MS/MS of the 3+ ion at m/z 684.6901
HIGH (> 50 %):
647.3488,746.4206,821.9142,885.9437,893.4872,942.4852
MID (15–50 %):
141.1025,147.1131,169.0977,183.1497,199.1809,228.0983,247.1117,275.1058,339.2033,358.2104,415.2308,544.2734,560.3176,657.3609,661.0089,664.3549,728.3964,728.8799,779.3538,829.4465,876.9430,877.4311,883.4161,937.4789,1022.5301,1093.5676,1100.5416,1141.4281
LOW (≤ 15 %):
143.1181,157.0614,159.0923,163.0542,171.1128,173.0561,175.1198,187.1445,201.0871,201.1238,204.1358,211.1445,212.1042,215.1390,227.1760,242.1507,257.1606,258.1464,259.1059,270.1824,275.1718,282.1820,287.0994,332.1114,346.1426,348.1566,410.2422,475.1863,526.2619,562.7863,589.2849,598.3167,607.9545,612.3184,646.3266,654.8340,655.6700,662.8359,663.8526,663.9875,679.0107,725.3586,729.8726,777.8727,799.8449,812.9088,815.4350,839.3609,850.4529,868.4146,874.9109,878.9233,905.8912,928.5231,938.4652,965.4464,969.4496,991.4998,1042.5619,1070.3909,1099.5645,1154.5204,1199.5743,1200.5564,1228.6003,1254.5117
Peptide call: APIQWEERNVTAIQ(deam)GPGGK
Posterior probability: 99%
Molecular formula: C90H142N26O29; Theoretical neutral mass: 2051.0436 Da; Precursor error: +2.4 ppm; Intensity explained: 48%; Backbone bonds with an ion: 16 of 18; Protein's organism: Mus musculus; Measured neutral mass: 2051.048 Da; Order not shown by the fragments: E7-R8, P16-G17
Fragment matches:
mz,ion
147.1131,y1
204.1358,y2
358.2104,y4
415.2308,y5
544.2734,y6
657.3609,y7
728.3964,y8
829.4465,y9
928.5231,y10
1042.5619,y11
664.3549,y13 2+
728.8799,y14 2+
821.9142,y15 2+
885.9437,y16 2+
942.4852,y17 2+
661.0089,y18 3+
169.0977,b2
282.1820,b3
410.2422,b4
725.3586,b6
562.7863,b9 2+
612.3184,b10 2+
662.8359,b11 2+
812.9088,y15-H2O 2+
876.9430,y16-H2O 2+
877.4311,y16-NH3 2+
141.1025,a2
679.0107,p-NH3 3+
183.1497,PI-CO internal
201.1238,VT internal
211.1445,PI internal
212.1042,GPG internal
242.1507,IQ internal
339.2033,PIQ internal
159.0923,immonium W

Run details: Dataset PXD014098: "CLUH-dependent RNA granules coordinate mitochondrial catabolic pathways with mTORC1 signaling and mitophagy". This sample is of Mus musculus origin. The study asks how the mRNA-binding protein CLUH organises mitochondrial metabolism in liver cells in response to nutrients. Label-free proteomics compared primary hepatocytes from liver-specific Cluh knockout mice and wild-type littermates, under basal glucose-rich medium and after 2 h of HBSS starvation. Sample conditions: material: primary hepatocytes; genotype: liver-specific Cluh knockout. Protease: trypsin. Data were collected with HCD fragmentation on Q Exactive.